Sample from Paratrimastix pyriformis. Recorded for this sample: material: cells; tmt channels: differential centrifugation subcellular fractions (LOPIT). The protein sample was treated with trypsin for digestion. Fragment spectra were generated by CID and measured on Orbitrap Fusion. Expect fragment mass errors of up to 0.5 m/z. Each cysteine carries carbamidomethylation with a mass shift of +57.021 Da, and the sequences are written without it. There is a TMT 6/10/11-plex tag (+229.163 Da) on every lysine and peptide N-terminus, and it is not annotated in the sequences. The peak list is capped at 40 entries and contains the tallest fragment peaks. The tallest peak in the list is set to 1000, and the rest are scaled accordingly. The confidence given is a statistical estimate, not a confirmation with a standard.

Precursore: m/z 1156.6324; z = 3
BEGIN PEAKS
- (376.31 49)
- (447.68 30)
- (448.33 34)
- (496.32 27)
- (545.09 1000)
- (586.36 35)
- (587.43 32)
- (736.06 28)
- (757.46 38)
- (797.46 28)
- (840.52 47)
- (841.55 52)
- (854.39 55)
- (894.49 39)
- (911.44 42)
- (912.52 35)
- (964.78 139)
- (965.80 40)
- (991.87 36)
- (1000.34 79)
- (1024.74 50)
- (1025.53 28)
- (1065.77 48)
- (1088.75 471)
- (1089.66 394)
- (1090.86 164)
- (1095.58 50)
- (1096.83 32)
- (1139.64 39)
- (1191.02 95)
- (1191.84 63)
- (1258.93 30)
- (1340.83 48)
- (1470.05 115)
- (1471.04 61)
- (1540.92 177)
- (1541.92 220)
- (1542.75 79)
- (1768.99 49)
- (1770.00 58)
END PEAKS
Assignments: 376.31 [y1], 586.36 [y3], 797.46 [y5], 894.49 [y6], 496.32 [y7++], 1088.75 [y8], 545.09 [y8++], 1258.93 [y10], 964.78 [y17++], 1000.34 [y18++], 757.46 [b5], 854.39 [b6], 1024.74 [b8], 1095.58 [b9], 1470.05 [b13], 1540.92 [b14], 1768.99 [b16], 1191.02 [b23++], 841.55 [y15-H2O++], 1096.83 [b21-H2O++], 1089.66 [y8 isotope], 1471.04 [b13 isotope], 1770.00 [b16 isotope]
What it could be:
1) VVEEAPAVAMDGAAPMPLGSSGLPPPPNPIK (90%)
Chemical formula: C150[13C]8H257N35[15N]2O45S2 | Precursor mass error: +4.1 ppm | Organism: Paratrimastix pyriformis | Order not shown by the fragments: V1-A5, A7-V8, M10-A13, P15-M16, P17-S21, G22-L23, P27-N28, P29-I30